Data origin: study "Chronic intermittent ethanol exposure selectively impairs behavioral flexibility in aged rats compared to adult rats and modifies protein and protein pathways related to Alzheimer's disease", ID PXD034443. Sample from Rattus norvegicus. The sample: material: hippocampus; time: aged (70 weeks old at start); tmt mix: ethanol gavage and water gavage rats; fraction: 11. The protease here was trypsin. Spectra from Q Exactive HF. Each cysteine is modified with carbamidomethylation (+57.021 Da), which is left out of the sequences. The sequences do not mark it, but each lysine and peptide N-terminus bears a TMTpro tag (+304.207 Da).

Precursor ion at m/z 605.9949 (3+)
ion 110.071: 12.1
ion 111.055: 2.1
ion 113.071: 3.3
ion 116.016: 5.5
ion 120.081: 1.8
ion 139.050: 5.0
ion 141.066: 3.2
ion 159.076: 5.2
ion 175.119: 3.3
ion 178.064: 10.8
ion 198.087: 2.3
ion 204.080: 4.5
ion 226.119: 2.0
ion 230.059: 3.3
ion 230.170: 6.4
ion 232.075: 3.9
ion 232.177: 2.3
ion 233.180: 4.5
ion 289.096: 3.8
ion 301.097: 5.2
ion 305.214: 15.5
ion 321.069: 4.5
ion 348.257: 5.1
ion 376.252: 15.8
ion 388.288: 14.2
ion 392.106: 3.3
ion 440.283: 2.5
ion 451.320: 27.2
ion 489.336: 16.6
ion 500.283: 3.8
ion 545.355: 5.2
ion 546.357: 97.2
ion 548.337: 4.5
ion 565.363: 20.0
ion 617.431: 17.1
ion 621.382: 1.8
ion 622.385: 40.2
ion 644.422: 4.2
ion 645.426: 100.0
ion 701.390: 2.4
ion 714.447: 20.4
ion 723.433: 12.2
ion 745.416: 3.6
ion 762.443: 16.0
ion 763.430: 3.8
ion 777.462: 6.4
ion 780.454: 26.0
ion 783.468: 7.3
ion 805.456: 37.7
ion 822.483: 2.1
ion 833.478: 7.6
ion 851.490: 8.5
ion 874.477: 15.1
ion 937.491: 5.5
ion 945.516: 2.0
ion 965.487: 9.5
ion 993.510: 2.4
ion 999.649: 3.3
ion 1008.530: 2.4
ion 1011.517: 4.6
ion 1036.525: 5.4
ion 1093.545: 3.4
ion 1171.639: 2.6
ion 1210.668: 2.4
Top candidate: ALGVCCAGTGNK, probability 99%
PTMs: only the fixed ones
Elemental formula: C63[13C]14H132N18[15N]4O23S2
Theoretical neutral mass: 1814.9628 Da
Mass error: +0.0 ppm
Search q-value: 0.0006
Taxon: Rattus norvegicus
Order taken from the database: none
Ion assignments:
141.07 → int(GT-H2O)
159.08 → int(GT)
204.08 → int(CA-CO)
232.08 → int(CA)
289.10 → int(CAG)
305.21 → whole tag
321.07 → int(CC)
348.26 → a1+
376.25 → b1+
392.11 → int(CCA)
451.32 → y1+
489.34 → b2+
546.36 → b3+
548.34 → y2-NH3+
565.36 → y2+
617.43 → a4+
622.39 → y3+
645.43 → b4+
723.43 → y4+
762.44 → y5-H2O+
763.43 → y5-NH3+
777.46 → a5+
780.45 → y5+
805.46 → b5+
833.48 → y6-H2O+
851.49 → y6+
937.49 → a6+
965.49 → b6+
993.51 → y7-H2O+
1008.53 → a7+
1011.52 → y7+
1036.53 → b7+
1093.55 → b8+